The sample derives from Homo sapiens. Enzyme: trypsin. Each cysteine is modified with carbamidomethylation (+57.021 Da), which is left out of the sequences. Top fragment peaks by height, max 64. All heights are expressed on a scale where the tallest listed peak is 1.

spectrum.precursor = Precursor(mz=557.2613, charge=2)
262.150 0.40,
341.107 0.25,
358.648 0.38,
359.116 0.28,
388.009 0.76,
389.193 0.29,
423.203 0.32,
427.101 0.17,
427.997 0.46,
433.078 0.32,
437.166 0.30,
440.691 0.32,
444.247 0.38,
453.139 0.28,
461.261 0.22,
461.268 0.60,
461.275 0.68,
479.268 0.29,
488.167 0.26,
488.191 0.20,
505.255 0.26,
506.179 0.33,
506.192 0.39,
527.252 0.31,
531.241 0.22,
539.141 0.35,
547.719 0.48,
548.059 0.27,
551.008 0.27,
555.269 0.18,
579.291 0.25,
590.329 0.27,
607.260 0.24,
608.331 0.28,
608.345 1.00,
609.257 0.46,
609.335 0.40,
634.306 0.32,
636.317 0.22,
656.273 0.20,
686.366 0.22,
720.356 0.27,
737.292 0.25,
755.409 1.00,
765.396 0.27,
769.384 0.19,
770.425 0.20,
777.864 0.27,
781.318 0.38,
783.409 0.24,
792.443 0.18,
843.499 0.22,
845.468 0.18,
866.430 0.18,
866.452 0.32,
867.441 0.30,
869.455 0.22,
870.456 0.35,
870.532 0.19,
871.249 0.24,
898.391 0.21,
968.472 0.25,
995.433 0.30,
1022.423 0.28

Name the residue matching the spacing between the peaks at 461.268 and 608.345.
The distance between the peaks is 147.077, which fits the residue mass of phenylalanine (F), 147.068.

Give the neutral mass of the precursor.
1112.508 Da, i.e. (m/z − 1.00728) × 2.

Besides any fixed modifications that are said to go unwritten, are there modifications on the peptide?
No, none.

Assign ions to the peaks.
461.268 -> y_4 | 608.345 -> y_5 +F | 755.409 -> y_6 +F | 869.455 -> y_7 +N | 359.116 -> b_3 +EDN | 506.192 -> b_4 +F | 781.318 -> b_6 +FQ | 444.247 -> y_4-NH3 | 590.329 -> y_5-H2O | 341.107 -> b_3-H2O | 423.203 -> internal FFQ

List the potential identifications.
EDNFFQVSK
Certainty: 99%